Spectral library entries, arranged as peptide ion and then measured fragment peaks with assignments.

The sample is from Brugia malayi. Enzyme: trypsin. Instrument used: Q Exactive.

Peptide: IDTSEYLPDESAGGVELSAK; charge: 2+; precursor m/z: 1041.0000
[
102.055|69 imm. E
110.072|37
116.071|40
126.055|34
129.102|84 y1-H2O
136.076|169 imm. Y
147.113|78 y1
171.076|82 internal TS-H2O
183.149|99 internal LP-CO
184.073|47
189.087|76 internal TS
199.071|74 internal DT-H2O
200.139|33 y2-H2O
211.144|78 internal LP
213.087|92 internal PD
217.081|160 internal DT
218.150|48 y2
229.118|167 b2
249.159|33
265.118|37 internal EY-CO
268.092|83
286.103|75
293.112|42 internal EY
300.118|62 internal TSE-H2O
305.181|117 y3
312.155|33 b3-H2O
318.128|39 internal TSE
330.165|76 b3
332.109|32 internal DES
342.129|80 internal PDE
362.133|45 internal SEY-H2O
380.144|89 internal SEY
384.150|38
415.145|103
418.265|59 y4
429.160|44 internal PDES
433.157|42 internal DTSE
481.192|32 internal TSEY
493.229|32 internal SEYL
528.230|43 b5-H2O
546.239|74 b5
547.307|47 y5
578.207|62
596.219|82
606.310|42
630.312|33 y13^2
646.272|34
685.311|48
691.291|84 b6-H2O
709.304|258 b6
760.417|70 y8
804.380|60 b7-H2O
822.385|191 b7
842.354|34
918.487|89 y10
975.517|51
1032.492|70 prec-NH3^2
1033.008|34
1259.609|999 y13
1282.812|34
1332.707|35
1372.691|181 y14
1535.743|73 y15
1900.169|33
]
Confidence: 99%

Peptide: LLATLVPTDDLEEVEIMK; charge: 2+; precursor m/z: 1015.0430
[
120.081|86
129.102|77 y1-H2O
147.113|74 y1
155.081|57 internal AT-H2O
159.644|54
167.082|52
169.133|61 internal VP-CO
171.112|72
173.092|64 internal AT
185.164|62
187.143|103 internal TL-CO
197.128|63 internal VP
199.180|318 a2
215.139|157 internal TL
227.175|372 b2
256.679|51
259.092|60 internal EE
268.165|509 internal LAT-H2O
278.152|89 y2
281.221|56
286.175|179 internal LAT
295.236|59
296.197|83 internal TLV-H2O
298.212|161 b3
310.211|70 internal LVP
314.134|97 internal PTD
314.207|101 internal TLV
326.243|87
328.223|93
354.237|58
367.234|95
371.265|55 a4
381.249|363 b4-H2O
385.244|135 internal ATLV
399.259|290 b4
429.161|363 internal PTDD
480.317|118
484.347|73 a5
494.332|158 b5-H2O
498.327|145
512.344|238 b5
520.280|60 y4
540.194|67
542.242|59 internal PTDDL
593.401|215 b6-H2O
611.413|161 b6
619.344|85 y5
671.284|140 internal PTDDLE
748.393|65 y6
782.318|56
800.328|171
877.427|53 y7
899.395|134
990.516|74 y8
1028.436|135
1098.319|56
1105.533|85 y9
1141.520|108
1409.438|50
1418.667|999 y12
1483.409|54
1517.729|142 y13
1686.862|51
1821.224|57
]
Confidence: 99%